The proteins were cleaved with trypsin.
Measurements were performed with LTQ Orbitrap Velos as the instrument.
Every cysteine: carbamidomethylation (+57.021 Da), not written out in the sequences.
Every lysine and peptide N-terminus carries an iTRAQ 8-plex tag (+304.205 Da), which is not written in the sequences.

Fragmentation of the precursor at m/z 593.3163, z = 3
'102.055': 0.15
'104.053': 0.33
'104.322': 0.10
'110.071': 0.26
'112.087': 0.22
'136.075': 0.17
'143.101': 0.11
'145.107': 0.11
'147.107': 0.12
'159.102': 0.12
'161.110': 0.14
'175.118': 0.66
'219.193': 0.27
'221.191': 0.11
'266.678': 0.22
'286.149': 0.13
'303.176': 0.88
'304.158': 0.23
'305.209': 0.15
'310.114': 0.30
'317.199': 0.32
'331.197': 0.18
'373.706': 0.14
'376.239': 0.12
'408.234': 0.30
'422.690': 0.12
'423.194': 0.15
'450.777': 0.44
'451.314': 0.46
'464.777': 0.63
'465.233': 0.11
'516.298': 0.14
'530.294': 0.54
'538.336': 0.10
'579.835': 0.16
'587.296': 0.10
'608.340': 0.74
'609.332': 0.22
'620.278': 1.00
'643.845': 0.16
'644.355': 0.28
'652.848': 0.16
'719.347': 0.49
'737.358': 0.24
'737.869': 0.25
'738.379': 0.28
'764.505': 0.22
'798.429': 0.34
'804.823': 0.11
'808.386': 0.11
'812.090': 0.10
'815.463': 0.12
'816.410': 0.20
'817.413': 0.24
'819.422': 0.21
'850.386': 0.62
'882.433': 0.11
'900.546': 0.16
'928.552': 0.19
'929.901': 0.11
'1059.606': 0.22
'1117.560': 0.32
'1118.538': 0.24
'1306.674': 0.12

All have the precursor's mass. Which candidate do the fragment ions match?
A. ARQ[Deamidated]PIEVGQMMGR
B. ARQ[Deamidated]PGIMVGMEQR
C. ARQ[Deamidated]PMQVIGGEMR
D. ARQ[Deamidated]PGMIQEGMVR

Answer: B

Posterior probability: 0.98
Annotated peaks: imm. E 102.055; imm. M 104.053; imm. R-NH3 112.087; y1 175.118; b2^2+ 266.678; y2-NH3 286.149; y2 303.176; cleaved tag 305.209; b3^2+ 331.197; b5^2+ 408.234; b6^2+ 464.777; b7^2+ 530.294; b8^2+ 579.835; b9^2+ 608.340; y5 620.278; b3-NH3 644.355; y6 719.347; b11^2+ 738.379; b5-NH3 798.429; b5 815.463; y7 850.386; a6 900.546; b6 928.552